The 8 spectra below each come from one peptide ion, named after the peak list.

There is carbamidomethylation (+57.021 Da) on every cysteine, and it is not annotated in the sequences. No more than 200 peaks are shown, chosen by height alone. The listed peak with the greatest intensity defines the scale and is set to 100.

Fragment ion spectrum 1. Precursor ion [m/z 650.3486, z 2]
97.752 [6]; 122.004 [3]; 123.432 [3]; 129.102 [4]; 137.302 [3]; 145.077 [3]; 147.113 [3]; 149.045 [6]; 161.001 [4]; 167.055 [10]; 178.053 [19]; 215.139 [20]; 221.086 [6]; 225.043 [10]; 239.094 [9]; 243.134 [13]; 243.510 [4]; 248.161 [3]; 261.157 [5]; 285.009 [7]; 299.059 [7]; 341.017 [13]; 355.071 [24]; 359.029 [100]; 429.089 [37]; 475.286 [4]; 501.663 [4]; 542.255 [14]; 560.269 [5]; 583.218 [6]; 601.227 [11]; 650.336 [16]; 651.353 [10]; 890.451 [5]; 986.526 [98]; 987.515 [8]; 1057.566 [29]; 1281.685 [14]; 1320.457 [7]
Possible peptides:
  EIAPGNKDINTK (confidence 90%)
PTMs: none
Bond coverage: 5 of 11
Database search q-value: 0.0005
Neutral mass: 1298.683 Da
Stretches of unproven order: E1-I2, P4-D8, I9-N10
Peak annotations:
y1-H2O: 129.102
y1: 147.113
a2: 215.139
b2: 243.134
y2: 248.161
y4: 475.286
y9: 986.526
y10: 1057.566

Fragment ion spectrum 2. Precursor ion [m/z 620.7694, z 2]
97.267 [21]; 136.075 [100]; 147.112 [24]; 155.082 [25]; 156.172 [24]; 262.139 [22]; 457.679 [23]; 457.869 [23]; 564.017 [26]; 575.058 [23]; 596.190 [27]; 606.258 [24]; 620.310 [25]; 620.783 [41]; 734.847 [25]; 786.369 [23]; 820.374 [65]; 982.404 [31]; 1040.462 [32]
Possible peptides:
  EAGYSQDDIDK (confidence 90%)
PTMs: none
Bond coverage: 4 of 10
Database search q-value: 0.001
Neutral mass: 1239.524 Da
Stretches of unproven order: E1-A2, G3-Y4, S5-I9
Peak annotations:
immonium Y: 136.075
y1: 147.112
y2: 262.139
y7: 820.374
y9: 1040.462

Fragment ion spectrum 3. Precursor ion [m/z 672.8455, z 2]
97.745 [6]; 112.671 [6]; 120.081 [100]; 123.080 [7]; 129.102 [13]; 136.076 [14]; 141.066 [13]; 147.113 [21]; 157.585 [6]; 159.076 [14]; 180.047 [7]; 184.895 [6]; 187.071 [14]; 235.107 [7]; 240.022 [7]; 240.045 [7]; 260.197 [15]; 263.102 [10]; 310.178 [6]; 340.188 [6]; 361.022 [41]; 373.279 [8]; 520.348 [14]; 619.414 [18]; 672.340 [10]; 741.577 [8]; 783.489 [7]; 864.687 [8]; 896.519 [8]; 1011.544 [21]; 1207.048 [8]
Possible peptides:
  ADFDNYVFIIK (confidence 99%)
PTMs: none
Bond coverage: 8 of 10
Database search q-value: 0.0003
Neutral mass: 1343.676 Da
Stretches of unproven order: A1-D2, N5-Y6
Peak annotations:
immonium F: 120.081
y1-H2O: 129.102
immonium Y: 136.076
y1: 147.113
a2: 159.076
b2: 187.071
int(DF-CO): 235.107
y2: 260.197
int(DF): 263.102
y3: 373.279
y4: 520.348
y5: 619.414
y7: 896.519
y8: 1011.544

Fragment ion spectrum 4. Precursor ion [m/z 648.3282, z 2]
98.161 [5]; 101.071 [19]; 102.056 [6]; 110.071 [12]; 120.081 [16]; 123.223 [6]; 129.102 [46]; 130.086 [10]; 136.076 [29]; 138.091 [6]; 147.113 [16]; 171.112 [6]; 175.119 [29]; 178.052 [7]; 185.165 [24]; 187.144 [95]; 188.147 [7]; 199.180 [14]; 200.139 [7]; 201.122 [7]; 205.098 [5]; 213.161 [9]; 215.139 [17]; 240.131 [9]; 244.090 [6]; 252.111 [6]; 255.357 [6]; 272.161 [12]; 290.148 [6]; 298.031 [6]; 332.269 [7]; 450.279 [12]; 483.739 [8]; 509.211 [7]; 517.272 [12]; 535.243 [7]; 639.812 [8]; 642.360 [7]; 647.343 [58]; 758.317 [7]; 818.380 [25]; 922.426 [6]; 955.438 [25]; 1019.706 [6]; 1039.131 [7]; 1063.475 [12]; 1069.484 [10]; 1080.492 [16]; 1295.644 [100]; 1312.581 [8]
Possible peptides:
  ILNHWDNLDR (confidence 99%)
PTMs: none
Bond coverage: 6 of 9
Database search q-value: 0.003
Neutral mass: 1294.642 Da
Stretches of unproven order: W5-D6, N7-L8
Peak annotations:
immonium H: 110.071
y1: 175.119
a2: 199.180
y2: 290.148
y4: 517.272
y8++: 535.243
prec-NH3++: 639.812
y6: 818.380
y7: 955.438
y8: 1069.484
prec: 1295.644

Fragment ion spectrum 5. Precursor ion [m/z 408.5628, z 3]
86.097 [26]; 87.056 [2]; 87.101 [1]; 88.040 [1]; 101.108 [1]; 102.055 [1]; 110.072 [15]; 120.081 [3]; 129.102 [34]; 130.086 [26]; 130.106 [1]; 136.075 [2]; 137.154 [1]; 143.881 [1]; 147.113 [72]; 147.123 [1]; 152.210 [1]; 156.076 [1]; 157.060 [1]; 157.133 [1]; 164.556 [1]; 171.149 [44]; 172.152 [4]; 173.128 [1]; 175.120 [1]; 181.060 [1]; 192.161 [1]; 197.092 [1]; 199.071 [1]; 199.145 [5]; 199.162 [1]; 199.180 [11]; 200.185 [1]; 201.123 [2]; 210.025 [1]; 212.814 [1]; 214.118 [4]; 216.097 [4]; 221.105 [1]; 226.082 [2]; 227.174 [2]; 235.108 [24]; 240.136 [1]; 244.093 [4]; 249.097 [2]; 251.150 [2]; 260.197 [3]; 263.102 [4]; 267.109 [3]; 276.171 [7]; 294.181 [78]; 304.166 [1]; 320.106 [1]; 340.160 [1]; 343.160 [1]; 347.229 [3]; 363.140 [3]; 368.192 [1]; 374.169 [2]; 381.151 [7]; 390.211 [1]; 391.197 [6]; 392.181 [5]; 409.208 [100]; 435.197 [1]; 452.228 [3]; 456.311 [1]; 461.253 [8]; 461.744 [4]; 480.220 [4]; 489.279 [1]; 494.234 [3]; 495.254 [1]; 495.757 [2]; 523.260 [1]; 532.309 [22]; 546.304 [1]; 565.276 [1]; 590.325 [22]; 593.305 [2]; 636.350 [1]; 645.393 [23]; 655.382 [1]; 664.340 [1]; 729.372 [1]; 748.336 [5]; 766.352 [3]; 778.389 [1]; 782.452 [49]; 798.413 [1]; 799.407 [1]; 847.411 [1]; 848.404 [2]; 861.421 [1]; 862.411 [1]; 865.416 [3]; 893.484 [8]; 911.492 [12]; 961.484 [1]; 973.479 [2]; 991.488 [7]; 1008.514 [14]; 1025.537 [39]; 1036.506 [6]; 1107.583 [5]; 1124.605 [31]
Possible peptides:
  VVNEHLANSLK (confidence 99%)
PTMs: none
Bond coverage: 9 of 10
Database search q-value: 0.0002
Neutral mass: 1222.667 Da
Stretches of unproven order: A7-N8
Peak annotations:
immonium L/I: 86.097
immonium N: 87.056
immonium L/I isotope: 87.101
immonium K: 101.108
immonium E: 102.055
immonium H: 110.072
y1-H2O: 129.102
y1-NH3: 130.086
y1-H2O isotope: 130.106
y1: 147.113
a2: 171.149
a2 isotope: 172.152
int(SL-CO): 173.128
b2: 199.145
int(SL): 201.123
int(VN): 214.118
int(NE-CO): 216.097
int(NE-H2O): 226.082
int(NE): 244.093
int(EH-H2O): 249.097
int(HL): 251.150
y2: 260.197
int(EH): 267.109
int(VNE): 343.160
y3: 347.229
int(NEH-H2O): 363.140
int(NEH): 381.151
int(VNEH): 480.220
int(NEHL): 494.234
y5: 532.309
y6: 645.393
y7: 782.452
y8-H2O: 893.484
y8: 911.492
y9-NH3: 1008.514
y9: 1025.537
y10-NH3: 1107.583
y10: 1124.605

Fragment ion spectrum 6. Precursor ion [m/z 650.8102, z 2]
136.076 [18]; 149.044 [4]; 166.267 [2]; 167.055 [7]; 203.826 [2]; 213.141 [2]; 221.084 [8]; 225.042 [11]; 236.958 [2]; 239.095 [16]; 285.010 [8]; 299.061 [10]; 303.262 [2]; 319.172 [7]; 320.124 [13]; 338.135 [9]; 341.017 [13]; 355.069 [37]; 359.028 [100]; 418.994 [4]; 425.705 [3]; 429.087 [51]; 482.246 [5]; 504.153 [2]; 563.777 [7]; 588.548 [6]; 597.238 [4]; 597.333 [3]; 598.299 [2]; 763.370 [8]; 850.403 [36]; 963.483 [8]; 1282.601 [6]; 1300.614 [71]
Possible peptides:
  SSYLSSNKDGSR (confidence 90%)
PTMs: none
Bond coverage: 5 of 11
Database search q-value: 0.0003
Neutral mass: 1299.606 Da
Stretches of unproven order: S6-D9, G10-R12
Peak annotations:
immonium Y: 136.076
y3: 319.172
b3-H2O: 320.124
b3: 338.135
y8++: 425.705
y9++: 482.246
y10++: 563.777
y7: 763.370
y8: 850.403
y9: 963.483
prec: 1300.614

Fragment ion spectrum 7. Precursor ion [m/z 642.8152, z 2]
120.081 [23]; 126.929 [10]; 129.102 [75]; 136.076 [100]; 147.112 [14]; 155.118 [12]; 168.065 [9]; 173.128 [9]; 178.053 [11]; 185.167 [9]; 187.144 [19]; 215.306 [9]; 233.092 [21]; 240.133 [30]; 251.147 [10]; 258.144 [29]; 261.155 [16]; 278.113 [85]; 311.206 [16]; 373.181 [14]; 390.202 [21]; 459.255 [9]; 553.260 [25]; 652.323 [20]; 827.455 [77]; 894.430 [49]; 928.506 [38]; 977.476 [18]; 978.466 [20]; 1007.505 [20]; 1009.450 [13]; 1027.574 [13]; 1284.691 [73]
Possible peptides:
  YNINQVYENK (confidence 99%)
PTMs: none
Bond coverage: 6 of 9
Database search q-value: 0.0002
Neutral mass: 1283.616 Da
Stretches of unproven order: Y1-N2, N4-Q5, Y7-E8
Peak annotations:
y1-H2O: 129.102
immonium Y: 136.076
y1: 147.112
y2: 261.155
b2: 278.113
b3-H2O: 373.181
y4: 553.260
y5: 652.323
y7: 894.430
y8: 1007.505

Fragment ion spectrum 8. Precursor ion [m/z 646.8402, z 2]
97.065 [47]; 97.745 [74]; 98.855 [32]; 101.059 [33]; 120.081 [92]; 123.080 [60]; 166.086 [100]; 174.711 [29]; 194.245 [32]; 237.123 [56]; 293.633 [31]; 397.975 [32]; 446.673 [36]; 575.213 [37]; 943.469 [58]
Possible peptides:
  ILESNSLADIAF (confidence 90%)
PTMs: none
Bond coverage: 3 of 11
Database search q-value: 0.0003
Neutral mass: 1291.666 Da
Stretches of unproven order: I1-D9
Peak annotations:
immonium F: 120.081
y1: 166.086
y2: 237.123
b9: 943.469

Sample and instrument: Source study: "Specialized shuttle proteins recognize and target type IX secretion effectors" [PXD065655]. Taxon: Flavobacterium johnsoniae. The proteins underwent trypsin digestion. Acquisition was done on Q Exactive Plus. Fragment peaks have been charge-reduced to 1+ wherever their charge could be determined.